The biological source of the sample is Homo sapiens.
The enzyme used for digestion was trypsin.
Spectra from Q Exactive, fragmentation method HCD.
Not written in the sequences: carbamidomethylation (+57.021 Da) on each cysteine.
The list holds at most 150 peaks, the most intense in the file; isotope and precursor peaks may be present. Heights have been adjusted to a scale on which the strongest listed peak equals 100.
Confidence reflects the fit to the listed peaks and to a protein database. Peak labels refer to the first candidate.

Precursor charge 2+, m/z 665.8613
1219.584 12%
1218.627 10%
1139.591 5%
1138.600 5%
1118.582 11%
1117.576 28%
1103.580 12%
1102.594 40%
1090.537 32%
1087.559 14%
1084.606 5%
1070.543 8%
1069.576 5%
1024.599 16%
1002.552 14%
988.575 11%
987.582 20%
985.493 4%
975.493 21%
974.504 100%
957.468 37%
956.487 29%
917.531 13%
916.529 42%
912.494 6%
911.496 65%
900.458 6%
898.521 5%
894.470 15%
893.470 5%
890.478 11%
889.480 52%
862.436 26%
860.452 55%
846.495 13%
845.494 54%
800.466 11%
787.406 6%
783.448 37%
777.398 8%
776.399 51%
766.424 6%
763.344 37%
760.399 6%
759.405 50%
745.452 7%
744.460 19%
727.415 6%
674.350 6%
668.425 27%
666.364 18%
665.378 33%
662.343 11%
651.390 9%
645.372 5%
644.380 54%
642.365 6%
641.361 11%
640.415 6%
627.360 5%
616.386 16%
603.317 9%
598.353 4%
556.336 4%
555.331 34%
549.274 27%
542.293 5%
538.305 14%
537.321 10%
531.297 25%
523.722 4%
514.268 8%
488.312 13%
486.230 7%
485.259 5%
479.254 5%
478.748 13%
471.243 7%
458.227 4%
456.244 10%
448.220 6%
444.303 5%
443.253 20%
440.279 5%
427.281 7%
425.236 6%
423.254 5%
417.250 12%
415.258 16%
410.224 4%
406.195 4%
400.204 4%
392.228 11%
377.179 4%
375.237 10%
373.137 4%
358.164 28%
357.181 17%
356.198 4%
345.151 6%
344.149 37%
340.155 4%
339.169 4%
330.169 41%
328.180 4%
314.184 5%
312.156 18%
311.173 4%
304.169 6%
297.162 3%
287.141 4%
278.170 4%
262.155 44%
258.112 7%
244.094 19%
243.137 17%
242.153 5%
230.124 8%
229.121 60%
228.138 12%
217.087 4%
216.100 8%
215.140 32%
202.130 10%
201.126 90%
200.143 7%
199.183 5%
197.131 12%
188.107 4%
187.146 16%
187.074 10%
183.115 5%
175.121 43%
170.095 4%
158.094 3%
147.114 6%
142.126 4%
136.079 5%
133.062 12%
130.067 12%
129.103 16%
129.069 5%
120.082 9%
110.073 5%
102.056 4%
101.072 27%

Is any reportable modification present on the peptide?
No modifications to list.

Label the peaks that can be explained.
101.072 immonium Q, 158.094 y1-NH3, 175.121 y1, 201.126 a2, 202.130 a2+i, 229.121 b2, 230.124 b2+i, 258.112 internal DAA, 262.155 y2, 344.149 b3, 345.151 b3+i, 375.237 y3, 423.254 y7²⁺, 458.227 a5, 486.230 b5, 616.386 y5, 727.415 y6-NH3, 845.494 y7, 846.495 y7+i, 898.521 y8-H2O, 916.529 y8, 917.531 y8+i, 956.487 b9, 987.582 y9, 1069.576 b10, 1102.594 y10, 1138.600 b11-H2O

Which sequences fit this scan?
DLDAATQQLLSR (secure, 99%)

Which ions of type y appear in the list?
y1, y2, y3, y5, y7, y8, y9 and y10.

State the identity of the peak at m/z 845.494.
m/z 845.494 represents y7, namely the last 7 residues (TQQLLSR), charge 1+.